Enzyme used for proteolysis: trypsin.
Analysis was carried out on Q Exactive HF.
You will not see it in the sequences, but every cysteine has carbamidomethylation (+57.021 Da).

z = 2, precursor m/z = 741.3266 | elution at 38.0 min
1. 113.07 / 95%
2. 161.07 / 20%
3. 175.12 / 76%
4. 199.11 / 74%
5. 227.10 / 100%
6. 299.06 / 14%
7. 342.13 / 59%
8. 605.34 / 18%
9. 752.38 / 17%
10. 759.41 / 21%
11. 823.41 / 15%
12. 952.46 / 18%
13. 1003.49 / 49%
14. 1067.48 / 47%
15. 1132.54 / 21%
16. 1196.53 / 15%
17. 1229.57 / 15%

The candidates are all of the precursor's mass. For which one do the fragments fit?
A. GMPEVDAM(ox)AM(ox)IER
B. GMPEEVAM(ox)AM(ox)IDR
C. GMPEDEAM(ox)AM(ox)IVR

Option: C; peptide: GMPEDEAM(ox)AM(ox)IVR.

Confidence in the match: 0.99
Assigned peaks: a2 (161.07) | y1 (175.12) | internal PED (342.13) | y5 (605.34) | y6 (752.38) | y7-CH4SO (759.41) | y7 (823.41) | y8 (952.46) | y9-CH4SO (1003.49) | y9 (1067.48) | y10-CH4SO (1132.54) | y10 (1196.53)